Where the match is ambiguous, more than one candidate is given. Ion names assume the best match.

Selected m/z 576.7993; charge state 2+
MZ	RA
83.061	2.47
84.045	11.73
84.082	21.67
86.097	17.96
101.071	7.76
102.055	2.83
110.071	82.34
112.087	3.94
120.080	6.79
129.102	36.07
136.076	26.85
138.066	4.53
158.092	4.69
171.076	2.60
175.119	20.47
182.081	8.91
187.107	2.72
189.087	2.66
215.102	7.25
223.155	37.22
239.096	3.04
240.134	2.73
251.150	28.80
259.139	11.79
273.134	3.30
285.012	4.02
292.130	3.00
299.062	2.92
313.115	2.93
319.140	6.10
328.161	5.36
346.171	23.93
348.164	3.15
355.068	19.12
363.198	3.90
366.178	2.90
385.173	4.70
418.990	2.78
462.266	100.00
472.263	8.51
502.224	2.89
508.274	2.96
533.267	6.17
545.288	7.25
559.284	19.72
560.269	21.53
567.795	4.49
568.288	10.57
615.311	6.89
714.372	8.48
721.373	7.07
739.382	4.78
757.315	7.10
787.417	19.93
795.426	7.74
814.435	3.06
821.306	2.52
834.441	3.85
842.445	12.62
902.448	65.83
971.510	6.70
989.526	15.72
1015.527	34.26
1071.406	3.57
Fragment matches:
mz,ion
182.08,y1 +Y
319.14,y2 +H
787.42,y6
902.45,y7 +D
1015.53,y8 +L
508.27,y8^2
251.15,b2 +HL
366.18,b3 +D
721.37,b6 +AQR
971.51,b8 +LH
348.16,b3-18
223.16,a2
567.80,prec-18^2
568.29,prec-17^2
84.05,Imm-Q-17
86.10,Imm-L/I
101.07,Imm-Q
110.07,Imm-H
112.09,Imm-R-17
136.08,Imm-Y
Peptide: HLDAQRLHY (confidence 0.99)
Modified residues: none
Chemical formula: C51H77N17O14
Theoretical neutral mass: 1151.5836 Da
Intensity explained: 46%
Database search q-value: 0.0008
Source protein: ATP-binding cassette sub-family F member 1 (ABCF1, Q8NE71)
Location: 520-528
Residues whose order the peaks leave open: A4-R6

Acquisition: The sample was sourced from Homo sapiens. The peptides were not produced by a protease digestion step. Acquisition was done on orbitrap.